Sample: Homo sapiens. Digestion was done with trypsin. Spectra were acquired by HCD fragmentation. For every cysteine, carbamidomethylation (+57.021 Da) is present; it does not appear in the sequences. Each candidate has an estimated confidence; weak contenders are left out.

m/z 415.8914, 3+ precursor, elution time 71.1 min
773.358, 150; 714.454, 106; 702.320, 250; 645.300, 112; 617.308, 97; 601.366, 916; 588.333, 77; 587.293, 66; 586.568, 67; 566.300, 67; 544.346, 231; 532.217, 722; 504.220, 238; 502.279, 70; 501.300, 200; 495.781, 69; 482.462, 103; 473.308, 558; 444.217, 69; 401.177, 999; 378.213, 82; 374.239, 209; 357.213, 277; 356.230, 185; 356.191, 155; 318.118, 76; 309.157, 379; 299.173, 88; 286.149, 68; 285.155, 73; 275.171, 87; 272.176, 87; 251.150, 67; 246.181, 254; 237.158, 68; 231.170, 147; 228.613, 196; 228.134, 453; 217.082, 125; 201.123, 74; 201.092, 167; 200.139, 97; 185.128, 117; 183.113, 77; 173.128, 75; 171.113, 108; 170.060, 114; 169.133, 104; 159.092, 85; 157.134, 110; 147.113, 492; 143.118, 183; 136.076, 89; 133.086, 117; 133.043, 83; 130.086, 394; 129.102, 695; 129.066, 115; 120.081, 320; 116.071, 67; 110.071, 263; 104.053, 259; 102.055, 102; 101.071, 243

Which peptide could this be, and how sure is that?
(+42.01)-M(+15.99)GRTPTAVQVK
Confidence: 0.99
Close rivals: none close

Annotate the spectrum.
  101.07 imm(Q)
  104.05 imm(M)
  129.10 y1-H2O
  130.09 y1-NH3
  147.11 y1
  237.16 y4^2
  246.18 y2
  299.17 internal AVQ
  356.23 y3-H2O
  357.21 y3-NH3
  374.24 y3
  473.31 y4
  504.22 b4
  544.35 y5
  702.32 b6
  773.36 b7

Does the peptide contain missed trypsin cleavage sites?
Missed sites: 1, after R3.

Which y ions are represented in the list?
y1, y2, y3, y4 and y5.

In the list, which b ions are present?
b4, b6 and b7.